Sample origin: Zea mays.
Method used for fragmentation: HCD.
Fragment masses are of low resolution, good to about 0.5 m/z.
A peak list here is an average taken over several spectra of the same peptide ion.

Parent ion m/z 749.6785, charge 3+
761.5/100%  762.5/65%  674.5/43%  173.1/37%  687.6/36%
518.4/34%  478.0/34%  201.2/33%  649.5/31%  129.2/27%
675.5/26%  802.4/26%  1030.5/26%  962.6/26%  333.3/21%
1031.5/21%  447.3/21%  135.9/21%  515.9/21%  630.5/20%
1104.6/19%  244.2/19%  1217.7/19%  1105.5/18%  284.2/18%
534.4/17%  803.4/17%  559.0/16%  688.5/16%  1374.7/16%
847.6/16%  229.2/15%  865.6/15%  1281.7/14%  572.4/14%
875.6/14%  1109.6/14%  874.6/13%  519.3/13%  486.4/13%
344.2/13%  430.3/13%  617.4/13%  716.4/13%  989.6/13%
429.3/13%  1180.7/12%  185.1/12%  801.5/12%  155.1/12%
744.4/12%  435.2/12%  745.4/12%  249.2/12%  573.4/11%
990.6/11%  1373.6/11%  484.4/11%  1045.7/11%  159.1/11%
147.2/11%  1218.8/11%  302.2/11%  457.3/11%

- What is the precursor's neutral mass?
  Neutral mass = 3 × (m/z − 1.00728) = 2246.014 Da.

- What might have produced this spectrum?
  GPFM[Oxidation]EHSPMLDDISGVANWK
P(correct): 0.85
Alternatives: GPFMEHSPM[Oxidation]LDDISGVANWK 0.15
Too few site-determining ions to place the modification firmly.

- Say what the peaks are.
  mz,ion
147.2,y1
333.3,y2
447.3,y3
518.4,y4
617.4,y5
674.5,y6
761.5,y7
874.6,y8
989.6,y9
1104.6,y10
1217.7,y11
649.5,y17^3
155.1,b2
302.2,b3
802.4,b7
1030.5,b9
515.9,b9^2
572.4,b10^2
1373.6,b12
687.6,b12^2
865.6,b16^2
129.2,y1-18
429.3,y3-18
430.3,y3-17
284.2,b3-18
159.1,W immonium
519.3,y4 isotope
803.4,b7 isotope
1031.5,b9 isotope
1218.8,y11 isotope